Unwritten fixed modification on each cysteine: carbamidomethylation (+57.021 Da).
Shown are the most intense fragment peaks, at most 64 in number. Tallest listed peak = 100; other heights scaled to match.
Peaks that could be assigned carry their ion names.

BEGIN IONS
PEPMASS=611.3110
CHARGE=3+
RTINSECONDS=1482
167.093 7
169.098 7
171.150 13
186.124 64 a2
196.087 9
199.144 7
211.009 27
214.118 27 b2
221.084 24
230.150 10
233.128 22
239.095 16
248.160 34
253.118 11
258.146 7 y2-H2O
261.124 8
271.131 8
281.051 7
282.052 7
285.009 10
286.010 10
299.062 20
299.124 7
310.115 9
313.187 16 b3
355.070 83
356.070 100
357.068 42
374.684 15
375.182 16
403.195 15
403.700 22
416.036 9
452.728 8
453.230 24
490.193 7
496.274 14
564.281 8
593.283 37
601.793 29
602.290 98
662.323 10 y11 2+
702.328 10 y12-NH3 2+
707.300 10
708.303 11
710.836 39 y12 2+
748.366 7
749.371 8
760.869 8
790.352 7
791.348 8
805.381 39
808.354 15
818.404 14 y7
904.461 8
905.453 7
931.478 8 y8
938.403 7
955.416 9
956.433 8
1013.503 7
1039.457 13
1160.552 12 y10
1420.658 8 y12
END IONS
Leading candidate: NVVVPYNDIGNKNEEK (0.90)
Modified residues: none
Formula: C79H126N22O28
Explained intensity: 18%
Bonds covered: 7 of 15
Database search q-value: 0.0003
Order not fixed by the main ion series: N1-V2, N7-D8, G10-K16

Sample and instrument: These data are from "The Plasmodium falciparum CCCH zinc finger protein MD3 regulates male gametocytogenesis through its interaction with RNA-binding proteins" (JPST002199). The sample: organism: Plasmodium falciparum. Peptides were generated by digestion with trypsin. Fragmentation: HCD.